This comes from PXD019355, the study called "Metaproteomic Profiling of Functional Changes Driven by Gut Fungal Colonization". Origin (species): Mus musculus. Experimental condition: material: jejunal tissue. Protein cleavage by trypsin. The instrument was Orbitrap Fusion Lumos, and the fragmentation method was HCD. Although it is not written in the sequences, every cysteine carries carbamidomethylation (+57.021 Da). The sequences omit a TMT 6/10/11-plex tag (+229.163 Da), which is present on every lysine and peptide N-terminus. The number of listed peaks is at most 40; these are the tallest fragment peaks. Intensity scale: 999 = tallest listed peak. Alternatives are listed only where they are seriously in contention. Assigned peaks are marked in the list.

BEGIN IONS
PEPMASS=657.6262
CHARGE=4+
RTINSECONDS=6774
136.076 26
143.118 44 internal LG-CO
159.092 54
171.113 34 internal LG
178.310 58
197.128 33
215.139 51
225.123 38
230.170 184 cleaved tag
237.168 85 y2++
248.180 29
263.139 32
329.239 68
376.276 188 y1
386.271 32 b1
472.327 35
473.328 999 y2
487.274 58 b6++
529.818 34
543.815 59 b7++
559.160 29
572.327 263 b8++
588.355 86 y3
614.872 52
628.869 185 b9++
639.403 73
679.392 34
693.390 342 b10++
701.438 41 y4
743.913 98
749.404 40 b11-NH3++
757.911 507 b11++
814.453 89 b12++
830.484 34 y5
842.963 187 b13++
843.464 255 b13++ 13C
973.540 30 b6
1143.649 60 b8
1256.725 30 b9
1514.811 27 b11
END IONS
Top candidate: RPFTQNLGLEELGIELDPK (confident)
Error: +0.8 ppm | Backbone bonds with an ion: 14 of 18 | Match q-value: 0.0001 | Taxon: Mus musculus | Residues whose order the peaks leave open: P2-N6